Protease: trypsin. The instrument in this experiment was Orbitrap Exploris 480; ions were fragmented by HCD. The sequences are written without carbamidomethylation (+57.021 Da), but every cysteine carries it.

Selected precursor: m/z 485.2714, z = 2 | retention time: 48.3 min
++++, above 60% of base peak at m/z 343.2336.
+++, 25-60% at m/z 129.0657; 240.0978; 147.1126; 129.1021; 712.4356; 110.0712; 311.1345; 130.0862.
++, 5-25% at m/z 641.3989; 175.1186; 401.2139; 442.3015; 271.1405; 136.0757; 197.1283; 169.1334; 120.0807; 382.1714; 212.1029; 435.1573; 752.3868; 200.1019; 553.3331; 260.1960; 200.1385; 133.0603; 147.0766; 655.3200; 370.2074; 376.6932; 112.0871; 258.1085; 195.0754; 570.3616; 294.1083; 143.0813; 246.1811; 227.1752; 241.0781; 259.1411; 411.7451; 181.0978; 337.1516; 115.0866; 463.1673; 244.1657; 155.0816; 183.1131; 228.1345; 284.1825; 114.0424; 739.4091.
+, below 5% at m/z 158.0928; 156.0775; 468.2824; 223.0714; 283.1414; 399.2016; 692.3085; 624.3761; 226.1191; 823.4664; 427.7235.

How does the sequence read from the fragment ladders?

Neutral mass 968.528 Da (precursor m/z 485.2714, 2+).

Stepping through the y ions from the C-terminus, beginning from water plus a proton (19.018):
y1 147.1126: +128.0948 = K
y2 246.1811: +99.0685 = V
y3 343.2336: +97.0525 = P
y4 442.3015: +99.0679 = V
y5 570.3616: +128.0601 = Q
y6 641.3989: +71.0373 = A
y7 712.4356: +71.0367 = A
From: last y ion; to: whole peptide (MH+); difference: 257.10 = tentatively A + W, or C(+57.02) + P, or E + Q, order unknown

That gives [257.10]AAQVPVK; these steps do not settle the rest.

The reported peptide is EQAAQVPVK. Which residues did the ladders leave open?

EQ weighs 257.101, for the gap of 257.10.
Whole peptide: calculated 968.529 Da, measured 968.528.

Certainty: secure
Fragment annotation: {"115.0866": "int AA-CO", "129.1021": "y1-H2O", "130.0862": "y1-NH3", "143.0813": "int AA", "147.1126": "y1", "169.1334": "int VP-CO", "197.1283": "int VP", "200.1019": "int QA", "200.1385": "int QV-CO", "228.1345": "int QV", "240.0978": "b2-H2O", "246.1811": "y2", "258.1085": "b2", "271.1405": "int QAA", "311.1345": "b3-H2O", "343.2336": "y3", "370.2074": "int AAQV", "382.1714": "b4-H2O", "399.2016": "int QAAQ", "442.3015": "y4", "553.3331": "y5-NH3", "570.3616": "y5", "624.3761": "y6-NH3", "641.3989": "y6", "712.4356": "y7", "823.4664": "y8-NH3"}